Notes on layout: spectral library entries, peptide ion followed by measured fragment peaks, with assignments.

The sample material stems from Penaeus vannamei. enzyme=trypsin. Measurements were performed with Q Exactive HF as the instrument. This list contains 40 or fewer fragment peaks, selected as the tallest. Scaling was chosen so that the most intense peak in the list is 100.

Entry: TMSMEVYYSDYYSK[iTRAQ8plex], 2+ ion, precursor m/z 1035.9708
102.055 : 21 immonium E;
110.071 : 67;
129.066 : 20;
133.043 : 21;
136.075 : 91 immonium Y;
141.093 : 44;
145.099 : 25;
147.109 : 44;
157.097 : 27;
159.104 : 19;
163.111 : 23;
175.119 : 29;
183.149 : 48;
199.180 : 65;
201.182 : 46;
203.183 : 100;
211.144 : 50;
219.079 : 19;
219.193 : 36;
221.194 : 80;
227.175 : 64;
233.094 : 20 b2;
243.134 : 23;
253.078 : 23;
272.069 : 29;
279.194 : 20;
290.079 : 40;
302.115 : 19 b3-H2O;
305.207 : 28;
312.155 : 19;
320.126 : 22 b3;
323.216 : 53;
341.145 : 24;
348.120 : 24 int SME;
403.164 : 20;
451.312 : 94 y1;
538.346 : 26 y2;
701.408 : 19 y3;
1066.528 : 22 y6;
1229.596 : 22 y7
P(correct): 0.99